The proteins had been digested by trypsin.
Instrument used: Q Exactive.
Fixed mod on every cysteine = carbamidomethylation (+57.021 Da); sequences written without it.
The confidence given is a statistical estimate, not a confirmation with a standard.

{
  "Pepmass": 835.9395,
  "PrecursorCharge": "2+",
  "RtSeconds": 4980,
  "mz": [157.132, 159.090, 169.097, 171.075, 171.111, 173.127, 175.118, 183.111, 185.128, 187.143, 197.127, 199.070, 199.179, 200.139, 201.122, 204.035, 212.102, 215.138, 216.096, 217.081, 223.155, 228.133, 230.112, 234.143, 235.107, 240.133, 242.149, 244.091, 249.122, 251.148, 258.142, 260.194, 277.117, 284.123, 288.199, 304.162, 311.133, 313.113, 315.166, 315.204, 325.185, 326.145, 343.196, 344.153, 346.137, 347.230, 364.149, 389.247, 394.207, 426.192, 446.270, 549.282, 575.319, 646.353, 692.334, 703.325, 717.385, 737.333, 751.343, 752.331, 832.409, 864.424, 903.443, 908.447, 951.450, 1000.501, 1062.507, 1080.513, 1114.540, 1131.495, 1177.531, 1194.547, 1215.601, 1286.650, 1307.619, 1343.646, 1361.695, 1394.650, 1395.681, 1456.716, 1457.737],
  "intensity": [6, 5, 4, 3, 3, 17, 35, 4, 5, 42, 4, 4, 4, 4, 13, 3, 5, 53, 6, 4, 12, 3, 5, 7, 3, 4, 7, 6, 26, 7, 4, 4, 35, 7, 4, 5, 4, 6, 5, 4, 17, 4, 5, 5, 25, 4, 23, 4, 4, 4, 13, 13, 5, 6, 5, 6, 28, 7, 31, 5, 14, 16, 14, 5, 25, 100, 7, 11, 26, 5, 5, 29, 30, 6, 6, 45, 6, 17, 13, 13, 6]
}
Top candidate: TLIGATNPADAAEGTIR [0.99]
PTMs: none
Molecular formula: C70H119N21O26
Calculated mass: 1669.8635 Da
Precursor mass error: +0.6 ppm
Order not fixed by the main ion series: T1-L2
Ion assignments: {"internal-PA": 169.097, "internal-IG": 171.111, "y1": 175.118, "a2": 187.143, "b2-H2O": 197.127, "internal-NP": 212.102, "b2": 215.138, "internal-TN": 216.096, "internal-GAT": 230.112, "internal-IGA": 242.149, "internal-PAD": 284.123, "y2": 288.199, "internal-IGAT": 343.196, "internal-GATN": 344.153, "y3": 389.247, "y4": 446.270, "y5": 575.319, "y6": 646.353, "y7": 717.385, "y8": 832.409, "y9": 903.443, "y10": 1000.501, "y11": 1114.540, "y12": 1215.601, "y13": 1286.650, "y14": 1343.646, "y15": 1456.716}